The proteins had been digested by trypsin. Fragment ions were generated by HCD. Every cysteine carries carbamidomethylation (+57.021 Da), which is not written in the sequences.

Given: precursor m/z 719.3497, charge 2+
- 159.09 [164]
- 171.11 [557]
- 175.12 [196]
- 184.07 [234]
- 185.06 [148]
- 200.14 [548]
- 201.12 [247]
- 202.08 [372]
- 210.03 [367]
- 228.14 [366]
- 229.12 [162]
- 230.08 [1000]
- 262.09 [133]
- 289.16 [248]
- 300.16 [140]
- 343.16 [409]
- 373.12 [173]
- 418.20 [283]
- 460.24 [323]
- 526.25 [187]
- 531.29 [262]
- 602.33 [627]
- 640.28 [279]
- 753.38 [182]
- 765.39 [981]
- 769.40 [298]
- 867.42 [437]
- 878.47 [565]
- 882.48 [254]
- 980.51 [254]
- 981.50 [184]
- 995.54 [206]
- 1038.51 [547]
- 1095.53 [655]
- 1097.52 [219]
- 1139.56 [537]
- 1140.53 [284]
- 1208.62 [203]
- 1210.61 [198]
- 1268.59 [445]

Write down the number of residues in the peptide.
Peptide length = 12 residues.

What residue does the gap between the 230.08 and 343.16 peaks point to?
Spacing 113.08 -> leucine or isoleucine (L/I), residue mass 113.08.

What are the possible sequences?
NDIDININSYEK - secure

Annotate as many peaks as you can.
202.08 → a2
230.08 → b2
343.16 → b3
526.25 → y4
753.38 → y6
867.42 → y7
980.51 → y8
1095.53 → y9
1208.62 → y10

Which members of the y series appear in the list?
y4, y6, y7, y8, y9 and y10.